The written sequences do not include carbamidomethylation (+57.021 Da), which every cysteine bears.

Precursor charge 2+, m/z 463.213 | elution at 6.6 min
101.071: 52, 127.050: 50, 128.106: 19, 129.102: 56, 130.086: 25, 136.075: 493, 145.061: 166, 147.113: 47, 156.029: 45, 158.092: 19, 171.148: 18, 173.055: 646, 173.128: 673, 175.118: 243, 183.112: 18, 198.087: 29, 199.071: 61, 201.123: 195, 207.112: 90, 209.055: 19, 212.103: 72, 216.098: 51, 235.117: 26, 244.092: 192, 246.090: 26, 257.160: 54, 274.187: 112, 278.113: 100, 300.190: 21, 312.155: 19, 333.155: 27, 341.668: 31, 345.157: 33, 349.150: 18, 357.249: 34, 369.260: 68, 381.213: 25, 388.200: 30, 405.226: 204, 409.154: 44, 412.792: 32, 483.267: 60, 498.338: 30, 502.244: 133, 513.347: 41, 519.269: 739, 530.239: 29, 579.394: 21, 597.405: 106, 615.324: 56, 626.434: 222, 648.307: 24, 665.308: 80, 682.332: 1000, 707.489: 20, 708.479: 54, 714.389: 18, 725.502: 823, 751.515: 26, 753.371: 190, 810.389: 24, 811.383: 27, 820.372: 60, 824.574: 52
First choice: DGAYNMVR
Match confidence: 0.99
Other candidates: none found
Molecular formula: C38H60N12O13S | Theoretical neutral mass: 924.4124 Da | Bonds covered: 7 of 7 | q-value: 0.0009 | Neutral mass: 924.411 Da | Residues whose order the peaks leave open: none
Identified fragments:
- 682.332: y5
- 519.269: y4
- 173.055: b2
- 136.075: immonium Y
- 175.118: y1
- 405.226: y3
- 244.092: b3
- 753.371: y6
- 145.061: a2
- 502.244: y4-NH3
- 274.187: y2
- 278.113: int. YN
- 665.308: y5-NH3
- 257.160: y2-NH3
- 216.098: a3
- 409.154: int. YNM
- 345.157: int. NMV
- 341.668: y5^2
- 388.200: y3-NH3
- 333.155: y5-NH3^2
- 246.090: int. NM
- 810.389: y7
- 158.092: y1-NH3
- 349.150: int. AYN

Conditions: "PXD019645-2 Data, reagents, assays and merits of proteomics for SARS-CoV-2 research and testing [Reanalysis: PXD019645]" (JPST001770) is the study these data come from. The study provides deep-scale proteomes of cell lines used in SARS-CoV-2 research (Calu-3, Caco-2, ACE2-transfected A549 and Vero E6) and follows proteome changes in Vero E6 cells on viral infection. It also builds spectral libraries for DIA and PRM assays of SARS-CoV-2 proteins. Cell line proteomes, deep-scale with peptide fractionation; LC-MS/MS on an Orbitrap Fusion Lumos; reanalysed with MaxQuant. Enzymatic digestion was performed using trypsin. Acquired on Orbitrap Fusion Lumos.